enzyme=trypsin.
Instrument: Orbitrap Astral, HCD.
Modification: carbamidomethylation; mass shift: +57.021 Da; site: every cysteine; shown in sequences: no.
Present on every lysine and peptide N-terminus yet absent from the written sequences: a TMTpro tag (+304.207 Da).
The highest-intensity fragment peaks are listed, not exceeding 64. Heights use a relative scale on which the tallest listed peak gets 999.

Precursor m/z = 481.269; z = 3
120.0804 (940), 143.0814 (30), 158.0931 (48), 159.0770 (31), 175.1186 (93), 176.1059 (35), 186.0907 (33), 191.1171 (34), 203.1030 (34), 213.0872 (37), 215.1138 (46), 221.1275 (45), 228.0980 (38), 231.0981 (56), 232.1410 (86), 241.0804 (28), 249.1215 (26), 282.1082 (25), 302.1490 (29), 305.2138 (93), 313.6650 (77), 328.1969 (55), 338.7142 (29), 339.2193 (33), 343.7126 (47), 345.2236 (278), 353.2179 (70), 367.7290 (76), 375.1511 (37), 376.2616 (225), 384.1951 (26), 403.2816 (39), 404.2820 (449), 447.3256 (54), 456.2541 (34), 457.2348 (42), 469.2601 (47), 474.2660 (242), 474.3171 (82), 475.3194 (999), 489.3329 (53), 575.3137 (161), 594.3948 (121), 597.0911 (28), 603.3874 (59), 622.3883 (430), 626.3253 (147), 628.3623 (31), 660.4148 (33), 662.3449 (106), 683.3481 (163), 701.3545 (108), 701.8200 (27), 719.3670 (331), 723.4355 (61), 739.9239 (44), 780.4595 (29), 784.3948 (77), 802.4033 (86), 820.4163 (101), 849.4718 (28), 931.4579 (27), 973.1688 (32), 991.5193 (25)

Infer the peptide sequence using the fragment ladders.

Neutral mass 1440.785 Da (precursor m/z 481.269, 3+).

Starting from water plus a proton (19.018), the y series reads from the C-terminus:
y1 175.1186: +156.1008 = R
y2 232.1410: +57.0224 = G
y3 345.2236: +113.0826 = L/I
y4 474.2660: +129.0424 = E
y5 575.3137: +101.0477 = T
y6 662.3449: +87.0312 = S
y7 719.3670: +57.0221 = G
y8 820.4163: +101.0493 = T
Spacing between the final y ion and MH+: 621.38 = a gap, left open

With a proton (1.007) as the starting point, the b ladder from the N-terminus reads:
b1 404.2820: +403.2747 = V with the terminal +304.21
b2 475.3194: +71.0374 = A
b3 622.3883: +147.0689 = F
b4 723.4355: +101.0472 = T
b5 780.4595: +57.0240 = G

Assigned peptide VAFTGSTEIGR, theoretical mass 1440.790 Da. The ladders do not distinguish L from I.

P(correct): 99%
Peak assignments:
175.12  y1 +R
232.14  y2 +G
345.22  y3 +I
474.27  y4 +E
575.31  y5 +T
662.34  y6 +S
719.37  y7 +G
820.42  y8 +T
404.28  b1 +V
475.32  b2 +A
622.39  b3 +F
723.44  b4 +T
780.46  b5 +G
158.09  y1-NH3
215.11  y2-NH3
328.20  y3-NH3
456.25  y4-H2O
457.23  y4-NH3
701.35  y7-H2O
802.40  y8-H2O
849.47  b6-H2O
447.33  a2
594.39  a3
159.08  int(TG)
203.10  int(TE-CO)
213.09  int(TE-H2O)
221.13  int(FT-CO)
231.10  int(TE)
249.12  int(FT)
375.15  int(GSTE)
120.08  imm. F
305.21  cleaved tag